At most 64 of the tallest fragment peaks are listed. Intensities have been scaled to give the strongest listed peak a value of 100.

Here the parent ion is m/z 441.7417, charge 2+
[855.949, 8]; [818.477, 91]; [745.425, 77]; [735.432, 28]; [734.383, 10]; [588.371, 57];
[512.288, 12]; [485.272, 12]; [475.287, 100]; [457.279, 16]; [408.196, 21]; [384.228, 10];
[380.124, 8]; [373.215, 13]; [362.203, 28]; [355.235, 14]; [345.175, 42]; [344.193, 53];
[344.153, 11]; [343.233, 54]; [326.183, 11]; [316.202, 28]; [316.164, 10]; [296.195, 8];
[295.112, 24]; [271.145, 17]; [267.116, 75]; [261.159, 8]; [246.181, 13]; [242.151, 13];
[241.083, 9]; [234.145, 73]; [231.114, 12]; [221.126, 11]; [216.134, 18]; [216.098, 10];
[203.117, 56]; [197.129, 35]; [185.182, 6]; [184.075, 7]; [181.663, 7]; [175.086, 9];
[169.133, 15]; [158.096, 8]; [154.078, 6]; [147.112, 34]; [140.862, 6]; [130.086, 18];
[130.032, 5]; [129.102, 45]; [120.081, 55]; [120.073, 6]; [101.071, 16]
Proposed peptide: M[Oxidation]FILQSK
Assignment confidence: uncertain
Other contenders: M[Oxidation]FLIQSK (uncertain)
Leucine and isoleucine cannot be told apart here.
Neutral mass: 881.469 Da
Marked peaks (first sequence):
[855.949, 8] "?"; [818.477, 91] "?"; [745.425, 77] "?"; [735.432, 28] "y6+"; [734.383, 10] "?"; [588.371, 57] "y5+";
[512.288, 12] "?"; [485.272, 12] "?"; [475.287, 100] "y4+"; [457.279, 16] "y4-H2O+"; [408.196, 21] "b3+"; [384.228, 10] "?";
[380.124, 8] "?"; [373.215, 13] "?"; [362.203, 28] "y3+"; [355.235, 14] "internal ILQ"; [345.175, 42] "y3-NH3+"; [344.193, 53] "y3-H2O+";
[344.153, 11] "?"; [343.233, 54] "?"; [326.183, 11] "?"; [316.202, 28] "?"; [316.164, 10] "?"; [296.195, 8] "?";
[295.112, 24] "b2+"; [271.145, 17] "?"; [267.116, 75] "a2+"; [261.159, 8] "internal FI"; [246.181, 13] "?"; [242.151, 13] "internal LQ";
[241.083, 9] "?"; [234.145, 73] "y2+"; [231.114, 12] "b2-CH4SO+"; [221.126, 11] "?"; [216.134, 18] "y2-H2O+"; [216.098, 10] "internal QS";
[203.117, 56] "?"; [197.129, 35] "?"; [185.182, 6] "?"; [184.075, 7] "?"; [181.663, 7] "?"; [175.086, 9] "?";
[169.133, 15] "?"; [158.096, 8] "?"; [154.078, 6] "?"; [147.112, 34] "y1+"; [140.862, 6] "?"; [130.086, 18] "y1-NH3+";
[130.032, 5] "?"; [129.102, 45] "y1-H2O+"; [120.081, 55] "immonium F"; [120.073, 6] "?"; [101.071, 16] "immonium Q"

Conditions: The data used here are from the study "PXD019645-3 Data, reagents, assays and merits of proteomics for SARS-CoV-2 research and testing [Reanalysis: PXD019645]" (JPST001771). Sample conditions: material: cells. Peptides were produced with trypsin as the protease. Spectrometer: Orbitrap Fusion Lumos.